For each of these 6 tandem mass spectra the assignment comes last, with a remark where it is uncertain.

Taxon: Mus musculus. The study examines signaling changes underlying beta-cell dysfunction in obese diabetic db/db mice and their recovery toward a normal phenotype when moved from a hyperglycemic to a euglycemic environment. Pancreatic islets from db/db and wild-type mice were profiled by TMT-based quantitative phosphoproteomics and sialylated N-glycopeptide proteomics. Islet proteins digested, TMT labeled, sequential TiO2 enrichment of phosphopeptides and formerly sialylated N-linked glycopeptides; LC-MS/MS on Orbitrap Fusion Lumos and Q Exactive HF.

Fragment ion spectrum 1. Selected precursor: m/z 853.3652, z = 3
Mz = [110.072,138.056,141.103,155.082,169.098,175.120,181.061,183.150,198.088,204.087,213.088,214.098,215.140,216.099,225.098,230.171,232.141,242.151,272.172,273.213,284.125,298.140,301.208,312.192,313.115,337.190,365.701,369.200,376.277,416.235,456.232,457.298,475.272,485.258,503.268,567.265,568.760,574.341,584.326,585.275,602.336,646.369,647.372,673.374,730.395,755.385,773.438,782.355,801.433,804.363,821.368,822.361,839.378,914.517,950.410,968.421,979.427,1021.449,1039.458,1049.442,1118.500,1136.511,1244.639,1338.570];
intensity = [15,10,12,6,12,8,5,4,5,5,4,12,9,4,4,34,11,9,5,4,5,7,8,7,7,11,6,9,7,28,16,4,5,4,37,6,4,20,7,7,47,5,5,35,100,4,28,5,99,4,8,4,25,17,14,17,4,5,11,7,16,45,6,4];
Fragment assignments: 110.072 imm H, 141.103 PA-CO internal, 169.098 PA internal, 175.120 y1, 213.088 DP internal, 225.098 SH internal, 230.171 whole tag, 232.141 y2, 242.151 IQ internal, 273.213 a1, 284.125 DPA internal, 298.140 PAE internal, 301.208 b1, 369.200 y3, 416.235 b2, 456.232 y4, 475.272 a3, 485.258 b3-H2O, 503.268 b3, 567.265 y5-H2O, 568.760 y11-H3PO4^2, 574.341 a4, 584.326 b4-H2O, 585.275 y5, 602.336 b4, 673.374 b5, 730.395 b6, 773.438 a7, 782.355 y7-H3PO4, 801.433 b7, 839.378 y8-H3PO4, 914.517 b8, 968.421 y9-H3PO4, 979.427 y19-H3PO4^2, 1039.458 y10-H3PO4, 1136.511 y11-H3PO4
Assignment: (tmt)-ADSVAGAIQS(ph)DPAEGS(ph)QESHGR
Est. probability: 0.98

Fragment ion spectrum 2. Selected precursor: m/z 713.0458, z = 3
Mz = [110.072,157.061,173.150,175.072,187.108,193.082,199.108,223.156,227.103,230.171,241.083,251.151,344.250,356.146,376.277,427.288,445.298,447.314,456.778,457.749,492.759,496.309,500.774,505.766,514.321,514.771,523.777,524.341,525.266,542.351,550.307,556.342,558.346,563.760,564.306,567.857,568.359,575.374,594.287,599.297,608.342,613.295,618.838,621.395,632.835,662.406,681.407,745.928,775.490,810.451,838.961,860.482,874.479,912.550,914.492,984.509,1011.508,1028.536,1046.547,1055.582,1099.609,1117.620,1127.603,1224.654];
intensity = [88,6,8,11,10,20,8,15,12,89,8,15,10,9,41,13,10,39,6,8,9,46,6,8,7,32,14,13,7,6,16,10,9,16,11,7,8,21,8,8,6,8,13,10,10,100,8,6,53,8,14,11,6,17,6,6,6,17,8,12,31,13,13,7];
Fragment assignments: 110.072 imm H, 223.156 HL-CO internal, 230.171 whole tag, 251.151 HL internal, 376.277 y1, 447.314 y2, 456.778 y6^2, 457.749 b6-H3PO4^2, 514.771 b7-H3PO4^2, 556.342 b3-H3PO4, 558.346 y3-NH3, 563.760 b7^2, 564.306 b8-H3PO4^2, 575.374 y3, 613.295 b8^2, 632.835 b9-H3PO4^2, 662.406 y4, 775.490 y5, 912.550 y6, 914.492 b6-H3PO4, 1028.536 b7-H3PO4, 1127.603 b8-H3PO4
Assignment: (tmt)-RTS(ph)TQENVHLSQAK(tmt)
Est. probability: 0.50
Alternatives: (tmt)-RT(ph)STQENVHLSQAK(tmt), probability 0.30; (tmt)-RTST(ph)QENVHLSQAK(tmt), probability 0.20

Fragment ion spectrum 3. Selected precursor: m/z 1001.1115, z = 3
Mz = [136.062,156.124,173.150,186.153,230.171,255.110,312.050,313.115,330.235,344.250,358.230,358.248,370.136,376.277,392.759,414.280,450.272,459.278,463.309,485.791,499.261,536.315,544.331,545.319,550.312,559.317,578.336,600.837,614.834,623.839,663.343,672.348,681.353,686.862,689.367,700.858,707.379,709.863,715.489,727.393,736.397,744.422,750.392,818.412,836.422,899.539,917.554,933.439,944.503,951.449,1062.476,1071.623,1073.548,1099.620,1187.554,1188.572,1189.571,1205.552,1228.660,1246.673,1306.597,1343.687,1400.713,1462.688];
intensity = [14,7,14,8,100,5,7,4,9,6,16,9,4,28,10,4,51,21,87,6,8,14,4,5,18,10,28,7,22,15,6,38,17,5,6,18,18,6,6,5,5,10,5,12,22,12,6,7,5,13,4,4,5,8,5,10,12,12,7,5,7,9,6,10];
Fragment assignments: 230.171 whole tag, 330.235 a1, 358.230 b1, 358.248 b2^2, 376.277 y1, 392.759 b3-H3PO4^2, 450.272 b4-H3PO4^2, 463.309 y2, 485.791 b5-H3PO4^2, 499.261 b4^2, 550.312 b6-H3PO4^2, 578.336 y3, 614.834 b7-H3PO4^2, 672.348 b8-H3PO4^2, 689.367 y4-H2O, 700.858 b9-H3PO4^2, 707.379 y4, 715.489 b2, 750.392 b10-H3PO4^2, 818.412 y5-H2O, 836.422 y5, 899.539 b4-H3PO4, 933.439 y6-H2O, 951.449 y6, 1062.476 y7-NH3, 1099.620 b6-H3PO4, 1205.552 y9-H3PO4, 1228.660 b7-H3PO4, 1306.597 y10-H3PO4, 1343.687 b8-H3PO4, 1400.713 b9-H3PO4, 1462.688 y12-H3PO4
Assignment: (tmt)-QK(tmt)S(ph)DAEEDGVTGS(ph)QDEEDSK(tmt)
Est. probability: 0.90
Alternatives: (tmt)-QK(tmt)S(ph)DAEEDGVT(ph)GSQDEEDSK(tmt), probability 0.05

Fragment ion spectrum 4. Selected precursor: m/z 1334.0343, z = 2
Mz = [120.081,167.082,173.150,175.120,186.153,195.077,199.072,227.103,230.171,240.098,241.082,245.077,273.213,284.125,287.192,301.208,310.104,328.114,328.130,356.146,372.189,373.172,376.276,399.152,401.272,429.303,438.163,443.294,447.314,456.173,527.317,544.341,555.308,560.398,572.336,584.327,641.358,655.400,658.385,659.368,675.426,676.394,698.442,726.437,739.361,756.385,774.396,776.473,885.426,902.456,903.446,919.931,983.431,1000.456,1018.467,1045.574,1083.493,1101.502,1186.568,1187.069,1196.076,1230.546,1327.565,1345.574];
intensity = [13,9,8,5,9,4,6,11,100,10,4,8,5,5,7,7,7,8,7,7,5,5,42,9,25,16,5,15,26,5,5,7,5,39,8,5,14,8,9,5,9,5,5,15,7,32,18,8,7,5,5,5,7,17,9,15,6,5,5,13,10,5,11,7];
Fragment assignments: -
Assignment: no confident match

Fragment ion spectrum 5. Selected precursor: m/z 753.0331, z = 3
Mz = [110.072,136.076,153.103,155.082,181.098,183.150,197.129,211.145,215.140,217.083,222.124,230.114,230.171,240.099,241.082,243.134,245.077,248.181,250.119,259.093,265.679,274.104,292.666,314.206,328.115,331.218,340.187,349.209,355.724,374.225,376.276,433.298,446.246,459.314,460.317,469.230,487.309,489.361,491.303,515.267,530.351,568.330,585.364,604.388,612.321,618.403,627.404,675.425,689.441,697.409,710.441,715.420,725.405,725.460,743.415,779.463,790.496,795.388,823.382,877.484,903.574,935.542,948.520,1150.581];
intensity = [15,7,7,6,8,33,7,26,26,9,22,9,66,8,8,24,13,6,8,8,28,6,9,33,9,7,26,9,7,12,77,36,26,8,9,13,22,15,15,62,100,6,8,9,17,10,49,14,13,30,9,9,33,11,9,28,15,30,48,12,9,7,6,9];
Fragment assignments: 155.082 PG internal, 183.150 PL-CO internal, 211.145 PL internal, 215.140 LE-CO internal, 230.171 whole tag, 241.082 EE-H2O internal, 243.134 LE internal, 259.093 EE internal, 265.679 y3^2, 314.206 y4^2, 331.218 b1, 340.187 PLE internal, 355.724 y5-H3PO4^2, 376.276 y1, 433.298 y2, 446.246 b2, 469.230 PLEE internal, 515.267 b3-H3PO4, 530.351 y3, 612.321 b4-H3PO4, 627.404 y4, 710.441 y5-H3PO4, 725.405 b5-H3PO4, 795.388 a5, 823.382 b5, 935.542 b7-H3PO4
Assignment: (tmt)-TDS(ph)PLPLEEAST(ph)PPGK(tmt)
Est. probability: 0.90
Alternatives: (tmt)-TDS(ph)PLPLEEAS(ph)TPPGK(tmt), probability 0.05

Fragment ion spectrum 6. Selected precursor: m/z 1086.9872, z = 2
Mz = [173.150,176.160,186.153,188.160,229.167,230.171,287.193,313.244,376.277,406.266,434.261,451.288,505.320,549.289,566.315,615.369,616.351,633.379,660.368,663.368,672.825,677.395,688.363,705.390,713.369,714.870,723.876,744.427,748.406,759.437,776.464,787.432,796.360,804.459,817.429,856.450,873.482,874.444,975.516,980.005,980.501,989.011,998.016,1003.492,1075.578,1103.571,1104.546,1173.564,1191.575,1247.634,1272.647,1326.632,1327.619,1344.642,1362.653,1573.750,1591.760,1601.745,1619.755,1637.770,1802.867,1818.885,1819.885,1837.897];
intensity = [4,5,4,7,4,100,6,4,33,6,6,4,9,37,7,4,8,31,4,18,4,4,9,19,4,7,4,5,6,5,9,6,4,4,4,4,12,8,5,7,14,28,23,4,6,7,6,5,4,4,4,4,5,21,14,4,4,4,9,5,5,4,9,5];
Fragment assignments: 230.171 whole tag, 287.193 b1, 376.277 y1, 406.266 a2, 434.261 b2, 505.320 y2, 549.289 b3, 615.369 y3-H2O, 616.351 y3-NH3, 633.379 y3, 677.395 a4, 688.363 b4-NH3, 705.390 b4, 748.406 y4, 776.464 a5, 787.432 b5-NH3, 804.459 b5, 817.429 y5-H3PO4, 873.482 b6-H3PO4, 874.444 y6-H3PO4, 1003.492 y7-H3PO4, 1103.571 b8-H3PO4, 1104.546 y8-H3PO4
Assignment: (tmt)-GFDRVS(ph)TEGS(ph)DQEK(tmt)
Est. probability: 0.95